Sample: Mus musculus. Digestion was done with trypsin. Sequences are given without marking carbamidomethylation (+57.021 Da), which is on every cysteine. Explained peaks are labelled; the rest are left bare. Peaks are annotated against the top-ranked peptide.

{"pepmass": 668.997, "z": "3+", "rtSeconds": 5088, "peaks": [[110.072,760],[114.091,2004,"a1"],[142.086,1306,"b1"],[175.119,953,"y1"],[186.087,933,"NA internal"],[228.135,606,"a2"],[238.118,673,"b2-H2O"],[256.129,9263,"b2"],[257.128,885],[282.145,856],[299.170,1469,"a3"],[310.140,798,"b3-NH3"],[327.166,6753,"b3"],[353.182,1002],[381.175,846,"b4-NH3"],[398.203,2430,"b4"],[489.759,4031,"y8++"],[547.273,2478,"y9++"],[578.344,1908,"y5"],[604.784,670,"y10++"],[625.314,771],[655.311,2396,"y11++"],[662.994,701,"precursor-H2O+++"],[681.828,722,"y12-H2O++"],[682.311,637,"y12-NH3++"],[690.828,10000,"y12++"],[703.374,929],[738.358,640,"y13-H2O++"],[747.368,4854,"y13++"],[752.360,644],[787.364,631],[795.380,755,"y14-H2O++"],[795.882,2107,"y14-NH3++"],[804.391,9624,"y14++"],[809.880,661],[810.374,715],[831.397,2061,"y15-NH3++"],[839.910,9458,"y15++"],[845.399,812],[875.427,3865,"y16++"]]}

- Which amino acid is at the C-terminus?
  Arginine, symbol R.

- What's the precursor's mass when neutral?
  2003.969 Da, obtained as 3 × (m/z − 1.00728).

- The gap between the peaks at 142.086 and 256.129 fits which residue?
  The observed gap, 114.043, agrees with the residue mass of asparagine (N), 114.043.

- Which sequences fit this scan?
    [+27.9949]-INAANIATDDERDKFAGR, 0.85

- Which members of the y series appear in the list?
  y1, y5, y8, y9, y10, y11, y12, y13, y14, y15 and y16.

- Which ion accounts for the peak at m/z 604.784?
  m/z 604.784, ion y10++, the last 10 residues (DDERDKFAGR), charge 2+.

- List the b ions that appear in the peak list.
  b1, b2, b3 and b4.